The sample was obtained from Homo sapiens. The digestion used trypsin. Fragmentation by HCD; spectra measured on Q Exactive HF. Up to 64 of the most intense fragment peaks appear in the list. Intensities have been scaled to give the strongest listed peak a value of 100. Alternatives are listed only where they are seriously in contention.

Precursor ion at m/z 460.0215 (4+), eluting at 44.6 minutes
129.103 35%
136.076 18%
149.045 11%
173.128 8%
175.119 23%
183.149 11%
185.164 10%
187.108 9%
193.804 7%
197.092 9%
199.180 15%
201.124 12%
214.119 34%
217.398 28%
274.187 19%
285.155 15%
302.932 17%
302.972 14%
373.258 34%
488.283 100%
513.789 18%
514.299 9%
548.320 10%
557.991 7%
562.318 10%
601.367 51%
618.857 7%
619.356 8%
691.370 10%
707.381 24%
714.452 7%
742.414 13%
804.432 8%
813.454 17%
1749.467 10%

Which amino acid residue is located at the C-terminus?
R, that is, arginine.

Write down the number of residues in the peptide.
Residues: 18.

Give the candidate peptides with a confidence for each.
VNAAKNKTGAAPIIDVVR
Confidence: 0.99
Not ruled out: none

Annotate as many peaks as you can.
mz,ion
175.12,y1
274.19,y2
373.26,y3
488.28,y4
601.37,y5
714.45,y6
214.12,b2
285.16,b3
513.79,b11(2+)
562.32,b12(2+)
618.86,b13(2+)
197.09,b2-NH3
619.36,b13(2+) iso1

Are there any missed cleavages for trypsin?
2, on the C-terminal side of K5 and K7.